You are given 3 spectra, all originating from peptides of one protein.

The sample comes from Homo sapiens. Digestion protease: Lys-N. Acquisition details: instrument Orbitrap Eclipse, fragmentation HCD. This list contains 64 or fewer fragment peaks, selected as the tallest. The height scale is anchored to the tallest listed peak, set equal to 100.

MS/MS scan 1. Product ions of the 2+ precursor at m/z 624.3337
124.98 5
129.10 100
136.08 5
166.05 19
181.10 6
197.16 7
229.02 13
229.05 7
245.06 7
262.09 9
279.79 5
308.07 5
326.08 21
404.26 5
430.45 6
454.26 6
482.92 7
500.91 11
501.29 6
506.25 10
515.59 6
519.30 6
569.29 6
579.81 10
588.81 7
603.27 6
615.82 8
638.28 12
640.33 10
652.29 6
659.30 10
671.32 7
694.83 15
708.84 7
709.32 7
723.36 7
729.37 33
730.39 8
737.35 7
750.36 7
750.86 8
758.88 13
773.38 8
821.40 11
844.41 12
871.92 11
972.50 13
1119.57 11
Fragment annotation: 729.37 y7 | 844.41 y8 | 972.50 y9 | 1119.57 y10 | 404.26 b3 | 519.30 b4 | 579.81 b10^2 | 501.29 b4-18 | 615.82 precursor-17^2
Peptide call: KFKDPLKDGEA (confidence 0.99)

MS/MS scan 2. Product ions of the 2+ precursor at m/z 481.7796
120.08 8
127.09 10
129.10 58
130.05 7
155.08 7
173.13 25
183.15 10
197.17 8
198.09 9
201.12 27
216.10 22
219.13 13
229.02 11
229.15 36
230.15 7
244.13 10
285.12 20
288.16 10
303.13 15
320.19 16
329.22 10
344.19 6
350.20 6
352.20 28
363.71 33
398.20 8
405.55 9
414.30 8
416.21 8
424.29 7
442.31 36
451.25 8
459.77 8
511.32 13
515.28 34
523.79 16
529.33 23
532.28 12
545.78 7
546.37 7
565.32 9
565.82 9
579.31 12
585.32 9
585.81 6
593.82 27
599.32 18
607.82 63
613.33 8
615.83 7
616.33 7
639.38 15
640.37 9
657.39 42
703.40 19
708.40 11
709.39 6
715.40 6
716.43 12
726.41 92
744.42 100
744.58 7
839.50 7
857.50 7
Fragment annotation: 219.13 y2 | 230.15 b2 | 329.22 b3 | 442.31 b4 | 529.33 b5 | 657.39 b6 | 744.42 b7 | 857.50 b8 | 201.12 y2-18 | 288.16 y3-18 | 416.21 y4-18 | 616.33 y6-18 | 715.40 y7-18 | 424.29 b4-18 | 511.32 b5-18 | 639.38 b6-18 | 640.37 b6-17 | 320.19 b6-18^2 | 726.41 b7-18 | 363.71 b7-18^2 | 839.50 b8-18 | 716.43 a7 | 198.09 int SQ-18 | 216.10 int SQ | 285.12 int SQS-18 | 303.13 int SQS
Peptide call: KTVISQSLS (confidence 0.99)

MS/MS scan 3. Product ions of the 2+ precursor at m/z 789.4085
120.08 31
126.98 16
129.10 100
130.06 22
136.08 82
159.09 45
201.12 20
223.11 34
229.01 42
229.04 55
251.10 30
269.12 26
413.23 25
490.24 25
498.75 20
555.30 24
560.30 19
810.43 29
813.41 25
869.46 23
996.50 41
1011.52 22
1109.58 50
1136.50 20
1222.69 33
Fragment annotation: 269.12 y2 | 413.23 b3 | 810.43 b7 | 996.50 b8 | 498.75 b8^2 | 1109.58 b9 | 555.30 b9^2 | 1222.69 b10 | 251.10 y2-18 | 490.24 b8-17^2 | 201.12 int IS | 120.08 F immonium | 136.08 Y immonium | 159.09 W immonium
Peptide call: KHFPSVNWLISYS (confidence 0.99)

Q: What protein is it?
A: V-type proton ATPase catalytic subunit A (ATP6V1A, P38606).

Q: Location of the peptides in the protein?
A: KTVISQSLS (256-264), KHFPSVNWLISYS (443-455), KFKDPLKDGEA (585-595).

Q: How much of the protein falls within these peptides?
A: Residues covered: 33; residues in the protein: 617; coverage: 5%.